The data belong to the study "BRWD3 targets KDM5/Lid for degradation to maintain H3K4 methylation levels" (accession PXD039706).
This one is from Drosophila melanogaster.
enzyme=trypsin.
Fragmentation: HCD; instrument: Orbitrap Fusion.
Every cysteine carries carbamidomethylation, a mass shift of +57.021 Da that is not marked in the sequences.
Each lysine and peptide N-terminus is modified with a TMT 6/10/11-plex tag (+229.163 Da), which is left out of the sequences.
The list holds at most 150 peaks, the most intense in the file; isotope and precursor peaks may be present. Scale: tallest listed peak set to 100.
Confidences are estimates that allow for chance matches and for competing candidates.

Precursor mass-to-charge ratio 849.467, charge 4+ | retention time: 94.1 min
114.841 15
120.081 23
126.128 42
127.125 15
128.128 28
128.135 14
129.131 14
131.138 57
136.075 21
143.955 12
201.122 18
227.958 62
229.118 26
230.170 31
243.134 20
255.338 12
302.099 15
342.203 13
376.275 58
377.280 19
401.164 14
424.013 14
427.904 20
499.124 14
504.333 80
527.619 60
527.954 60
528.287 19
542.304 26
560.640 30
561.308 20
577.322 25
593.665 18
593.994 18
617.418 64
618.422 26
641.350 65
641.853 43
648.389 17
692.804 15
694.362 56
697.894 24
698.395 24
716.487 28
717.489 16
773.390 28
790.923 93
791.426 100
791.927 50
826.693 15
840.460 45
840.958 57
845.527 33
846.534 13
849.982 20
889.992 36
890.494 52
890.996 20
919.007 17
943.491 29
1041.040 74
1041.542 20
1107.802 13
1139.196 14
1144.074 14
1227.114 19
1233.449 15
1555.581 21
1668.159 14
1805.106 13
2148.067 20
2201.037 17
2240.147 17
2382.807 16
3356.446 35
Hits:
1. DKENHAQIADVVGEDLEEVEVLQK	90%
Molecular formula: C139[13C]12H247N34[15N]3O50 | Calculated mass: 3393.8236 Da | Matched intensity: 64% | Bonds covered: 11 of 23 | Observed mass: 3393.839 Da | Residues the ladder does not order: D1-A6, A9-D10, G13-V19
Fragment assignments:
791.426 b10^2+i
790.923 b10^2
504.333 y2
641.350 b7^2
617.418 y3
527.619 b10^3
527.954 b10^3+i
376.275 y1
131.138 reporter
840.958 b11^2+i
890.494 b12^2+i
791.927 b10^2+2i
840.460 b11^2
641.853 b7^2+i
126.128 reporter
889.992 b12^2
845.527 y5
230.170 whole tag
560.640 b11^3
128.128 reporter
716.487 y4
618.422 y3+i
577.322 b6^2
698.395 b8^2+i
697.894 b8^2
427.904 b7^3
890.996 b12^2+2i
528.287 b10^3+2i
377.280 y1+i
593.994 b12^3+i
593.665 b12^3
717.489 y4+i
127.125 reporter
302.099 int GED
128.135 reporter
401.164 int VGED
129.131 reporter
342.203 int EVL
846.534 y5+i